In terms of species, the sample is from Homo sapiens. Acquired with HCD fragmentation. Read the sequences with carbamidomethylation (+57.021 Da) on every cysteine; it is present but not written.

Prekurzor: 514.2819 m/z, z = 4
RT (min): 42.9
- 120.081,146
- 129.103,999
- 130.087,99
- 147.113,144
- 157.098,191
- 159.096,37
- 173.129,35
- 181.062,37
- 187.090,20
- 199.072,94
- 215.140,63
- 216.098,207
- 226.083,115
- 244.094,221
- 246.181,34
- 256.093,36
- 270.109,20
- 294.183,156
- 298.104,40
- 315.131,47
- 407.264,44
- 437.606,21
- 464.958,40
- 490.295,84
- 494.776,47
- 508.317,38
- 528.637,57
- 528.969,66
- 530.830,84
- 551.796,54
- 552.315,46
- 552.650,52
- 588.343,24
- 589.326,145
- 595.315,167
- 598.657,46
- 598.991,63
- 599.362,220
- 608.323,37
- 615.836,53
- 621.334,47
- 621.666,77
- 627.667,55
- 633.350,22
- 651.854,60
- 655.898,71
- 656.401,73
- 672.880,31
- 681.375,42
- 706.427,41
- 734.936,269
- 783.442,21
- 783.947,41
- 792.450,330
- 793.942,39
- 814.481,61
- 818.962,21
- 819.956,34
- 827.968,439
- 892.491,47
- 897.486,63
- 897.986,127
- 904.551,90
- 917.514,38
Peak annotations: 120.08 imm. F; 129.10 a2; 130.09 y1-NH3; 147.11 y1; 157.10 b2; 215.14 int. TI; 216.10 int. NE-CO; 226.08 int. NE-H2O; 244.09 int. NE; 294.18 y2; 315.13 int. NEA; 407.26 y3; 437.61 y11+++; 490.30 y13+++; 508.32 y4; 528.64 y14+++; 528.97 y14+++ isotope; 530.83 y9++; 552.32 y15+++; 552.65 y15+++ isotope; 599.36 y10++; 633.35 y17+++; 655.90 y11++; 656.40 y11++ isotope; 706.43 y12++; 734.94 y13++; 783.44 y14-H2O++; 792.45 y14++; 818.96 y15-H2O++; 827.97 y15++; 892.49 y16++; 904.55 y8
Ranked matches:
1. GVNEADGTIHRPISVTLFK	confident
Chemical formula: C91H148N26O28; Calculated monoisotopic mass: 2053.0956 Da; Bond coverage: 14 of 18; Protein match: Spermatogenesis-associated protein 1 (SPATA1, Q5VX52); Location: 161-179; Protein's organism: Homo sapiens